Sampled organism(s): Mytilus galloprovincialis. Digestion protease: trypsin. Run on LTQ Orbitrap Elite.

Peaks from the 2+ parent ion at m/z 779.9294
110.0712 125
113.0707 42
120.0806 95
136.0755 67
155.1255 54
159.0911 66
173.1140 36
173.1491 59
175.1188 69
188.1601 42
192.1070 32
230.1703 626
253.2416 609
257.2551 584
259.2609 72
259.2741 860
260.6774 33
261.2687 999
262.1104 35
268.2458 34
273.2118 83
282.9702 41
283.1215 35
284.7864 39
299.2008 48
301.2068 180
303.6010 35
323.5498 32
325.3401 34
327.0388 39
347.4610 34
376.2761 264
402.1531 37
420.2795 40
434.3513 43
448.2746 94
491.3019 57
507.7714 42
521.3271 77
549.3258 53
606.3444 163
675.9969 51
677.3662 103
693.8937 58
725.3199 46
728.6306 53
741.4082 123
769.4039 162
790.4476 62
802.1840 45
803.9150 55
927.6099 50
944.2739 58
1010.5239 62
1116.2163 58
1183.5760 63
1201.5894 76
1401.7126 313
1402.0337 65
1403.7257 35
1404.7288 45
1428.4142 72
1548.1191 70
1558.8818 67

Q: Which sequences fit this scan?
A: (tmt)-AFTGYLGEDK(tmt)
Chance of being right: 0.99

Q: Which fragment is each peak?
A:
cleaved tag	230.1703
y1	376.2761
b1	301.2068
b4	606.3444
b5	769.4039
a5	741.4082
y4	677.3662
F immonium	120.0806
b2	448.2746
a1	273.2118
a3	521.3271
Y immonium	136.0755
b9	1183.5760
y7	1010.5239
y5	790.4476
y2	491.3019
b3	549.3258
a2	420.2795

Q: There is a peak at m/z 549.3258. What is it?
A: The m/z 549.3258 peak is b3, meaning the first 3 residues (AFT), charge 1+.

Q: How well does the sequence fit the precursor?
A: The theoretical value, m/z 779.9295, yields a relative error of -0.1 ppm.

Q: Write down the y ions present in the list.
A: y1, y2, y4, y5 and y7.